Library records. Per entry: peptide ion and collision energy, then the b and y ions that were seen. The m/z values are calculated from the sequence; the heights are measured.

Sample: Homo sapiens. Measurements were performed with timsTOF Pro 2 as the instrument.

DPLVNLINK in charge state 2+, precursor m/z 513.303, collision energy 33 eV
261.156 65 y2
326.171 56 b3
374.240 67 y3
539.282 16 b5
601.367 79 y5
652.366 52 b6
700.435 97 y6
765.451 56 b7
813.519 100 y7

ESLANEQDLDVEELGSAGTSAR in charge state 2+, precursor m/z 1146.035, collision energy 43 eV
333.188 83 y3
491.257 49 y5
515.246 76 b5
562.294 100 y6
644.289 70 b6
706.348 86 y8
772.347 49 b7
819.432 44 y9
887.374 84 b8
948.474 56 y10
1000.458 59 b9
1077.517 94 y11
1115.485 50 b10
1176.585 89 y12
1214.554 60 b11
1472.639 93 b13
1519.724 80 y15

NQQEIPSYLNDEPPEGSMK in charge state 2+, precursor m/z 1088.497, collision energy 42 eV
371.167 70 b3
500.210 47 b4
613.294 71 b5
648.302 18 y6
710.347 46 b6
745.355 100 y7
797.379 35 b7
1103.467 81 y10
1302.596 9 b11
1563.700 76 y14

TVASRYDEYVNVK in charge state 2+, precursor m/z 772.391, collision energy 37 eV
272.160 29 b3
360.224 39 y3
459.293 12 y4
515.294 40 b5
622.356 31 y5
793.384 20 b7
866.425 5 y7
922.427 100 b8
1085.490 20 b9
1184.558 41 b10
1298.601 31 b11
1397.670 25 b12

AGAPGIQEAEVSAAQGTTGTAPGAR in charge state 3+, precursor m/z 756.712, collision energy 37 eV
297.156 44 b4
400.230 27 y4
444.730 37 y10++
467.261 26 b6
471.267 60 y5
572.315 26 y6
595.320 25 b7
629.337 100 y7
672.847 84 y15++
724.362 20 b8
730.384 27 y8
737.368 35 y16++
795.400 35 b9
831.432 28 y9
888.453 25 y10
924.442 35 b10
1016.512 47 y11
1023.511 26 b11
1070.535 22 y23++
1110.543 13 b12
1158.586 34 y13
1181.580 20 b13
1252.617 37 b14
1437.697 27 b16

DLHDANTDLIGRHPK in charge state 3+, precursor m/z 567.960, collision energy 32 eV
244.166 17 y2
333.646 36 b6++
354.219 28 y6++
366.177 19 b3
381.224 15 y3
384.170 30 b7++
410.761 30 y7++
441.683 17 b8++
468.275 38 y8++
481.204 50 b4
498.225 24 b9++
518.799 20 y9++
537.326 12 y4
552.241 18 b5
575.820 33 y10++
594.347 100 y5
611.339 22 y11++
661.328 23 b12++
666.284 28 b6
668.852 24 y12++
707.431 59 y6
729.858 29 b13++
737.381 20 y13++
767.332 35 b7
820.515 24 y7
882.359 19 b8
935.542 8 y8
995.443 13 b9
1036.590 7 y9
1108.527 7 b10
1150.633 14 y10
1221.670 9 y11
1321.650 15 b12
1336.697 12 y12

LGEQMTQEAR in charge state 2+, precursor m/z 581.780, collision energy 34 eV
246.156 48 y2
300.155 41 b3
375.199 70 y3
428.214 86 b4
503.257 100 y4
559.254 43 b5
604.305 100 y5
735.345 51 y6
863.404 11 y7
992.447 23 y8
1049.468 29 y9

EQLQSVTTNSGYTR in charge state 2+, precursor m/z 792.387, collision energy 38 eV
258.108 67 b2
371.193 89 b3
496.251 36 y4
499.251 72 b4
583.283 59 y5
586.283 73 b5
685.352 45 b6
697.326 93 y6
798.374 91 y7
899.422 97 y8
998.490 100 y9
1085.522 71 y10
1088.522 28 b10
1213.581 47 y11
1326.665 59 y12

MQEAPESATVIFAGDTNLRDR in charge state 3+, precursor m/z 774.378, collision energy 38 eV
260.106 22 b2
387.714 88 y6++
389.149 60 b3
460.186 78 b4
739.392 33 y13++
774.422 43 y6
818.426 94 y15++
931.474 100 y17++
945.398 46 b9
946.470 19 y8
966.992 40 y18++
1031.514 52 y19++
1164.576 43 y10
1277.660 68 y11

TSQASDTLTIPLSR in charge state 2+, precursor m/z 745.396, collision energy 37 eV
262.151 29 y2
375.235 35 y3
472.288 100 y4
585.372 42 y5
590.242 23 b6
686.420 51 y6
799.504 28 y7
804.373 36 b8
1015.578 47 y9
1102.610 56 y10
1115.558 26 b11
1173.647 5 y11
1301.706 23 y12

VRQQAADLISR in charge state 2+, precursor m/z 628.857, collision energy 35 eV
256.177 51 b2
375.235 12 y3
488.319 45 y4
603.346 39 y5
654.368 20 b6
674.383 5 y6
745.420 29 y7
769.395 100 b7
873.479 23 y8
882.479 24 b8
995.563 59 b9
1001.537 68 y9
1082.595 39 b10